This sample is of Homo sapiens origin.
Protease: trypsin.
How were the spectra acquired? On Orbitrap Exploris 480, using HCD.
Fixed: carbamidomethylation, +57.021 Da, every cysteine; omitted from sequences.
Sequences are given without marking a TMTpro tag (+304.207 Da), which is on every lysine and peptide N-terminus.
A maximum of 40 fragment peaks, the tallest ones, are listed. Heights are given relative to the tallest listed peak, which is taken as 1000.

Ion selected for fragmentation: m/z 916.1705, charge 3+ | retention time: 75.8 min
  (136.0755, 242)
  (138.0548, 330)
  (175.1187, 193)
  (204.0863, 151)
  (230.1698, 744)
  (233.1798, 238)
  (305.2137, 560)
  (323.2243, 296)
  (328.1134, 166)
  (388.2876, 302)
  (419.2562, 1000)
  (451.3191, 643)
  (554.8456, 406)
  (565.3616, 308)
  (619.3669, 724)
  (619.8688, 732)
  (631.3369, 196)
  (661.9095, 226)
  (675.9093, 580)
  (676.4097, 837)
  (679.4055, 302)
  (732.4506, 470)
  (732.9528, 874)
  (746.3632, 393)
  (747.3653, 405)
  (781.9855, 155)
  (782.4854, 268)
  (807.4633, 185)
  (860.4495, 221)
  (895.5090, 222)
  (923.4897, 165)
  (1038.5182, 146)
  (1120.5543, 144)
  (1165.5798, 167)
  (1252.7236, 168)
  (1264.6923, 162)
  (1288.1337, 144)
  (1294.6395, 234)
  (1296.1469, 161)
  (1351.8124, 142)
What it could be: {"KLE(+14.02)DEILVM(+15.99)DDQNNK": "possible, 45%", "KLED(+14.02)EILVM(+15.99)DDQNNK": "possible, 40%"}
Taxon: Homo sapiens
Neutral mass: 2745.490 Da
Explained peaks (first sequence): 676.4097 [b6^2+ iso1], 619.8688 [b5^2+ iso1], 619.3669 [b5^2+], 451.3191 [y1], 675.9093 [b6^2+], 305.2137 [tag ion], 732.4506 [b7^2+], 554.8456 [b4^2+], 565.3616 [y2], 679.4055 [y3], 782.4854 [b8^2+ iso1], 807.4633 [y4], 781.9855 [b8^2+], 1120.5543 [y7-CH4SO]